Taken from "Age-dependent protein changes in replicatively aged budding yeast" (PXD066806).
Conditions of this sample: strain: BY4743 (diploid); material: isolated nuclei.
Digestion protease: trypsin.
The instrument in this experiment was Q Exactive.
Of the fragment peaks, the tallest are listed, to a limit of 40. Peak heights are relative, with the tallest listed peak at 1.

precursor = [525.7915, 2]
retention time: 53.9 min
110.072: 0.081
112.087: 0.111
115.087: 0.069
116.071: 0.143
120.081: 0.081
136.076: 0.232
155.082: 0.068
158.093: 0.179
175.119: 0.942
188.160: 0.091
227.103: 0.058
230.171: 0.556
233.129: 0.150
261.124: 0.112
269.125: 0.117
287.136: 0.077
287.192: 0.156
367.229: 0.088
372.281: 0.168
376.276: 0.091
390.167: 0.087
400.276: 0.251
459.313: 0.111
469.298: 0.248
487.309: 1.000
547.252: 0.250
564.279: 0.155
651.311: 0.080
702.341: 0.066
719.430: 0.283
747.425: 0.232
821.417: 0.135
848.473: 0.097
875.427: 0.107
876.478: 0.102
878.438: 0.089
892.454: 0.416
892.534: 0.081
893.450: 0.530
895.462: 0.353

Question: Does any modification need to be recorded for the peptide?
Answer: Yes. Modification(s): a TMT 6/10/11-plex tag on the N-terminus.

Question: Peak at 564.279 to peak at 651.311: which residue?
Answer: Peak-to-peak difference 87.032; matches serine (S), residue mass 87.032.

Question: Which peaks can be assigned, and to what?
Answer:
mz,ion
175.119,y1
564.279,y4
651.311,y5
287.192,b1
400.276,b2
487.309,b3
747.425,b5
158.093,y1-NH3
287.136,y2-NH3
547.252,y4-NH3
469.298,b3-H2O
372.281,a2
459.313,a3
719.430,a5
233.129,PY-CO internal
261.124,PY internal
390.167,PYE internal
112.087,imm(R-NH3)
136.076,imm(Y)
230.171,intact tag

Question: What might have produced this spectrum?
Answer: [+229.1629]-GLSPYER
Conf.: 98%
Close rivals: nothing close

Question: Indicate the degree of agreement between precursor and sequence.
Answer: Using the theoretical m/z of 525.7927, one obtains an error of -2.3 ppm.

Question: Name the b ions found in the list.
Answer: b1, b2, b3 and b5.

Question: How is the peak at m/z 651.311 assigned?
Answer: The signal at m/z 651.311 corresponds to y5, namely the last 5 residues (SPYER), charge 1+.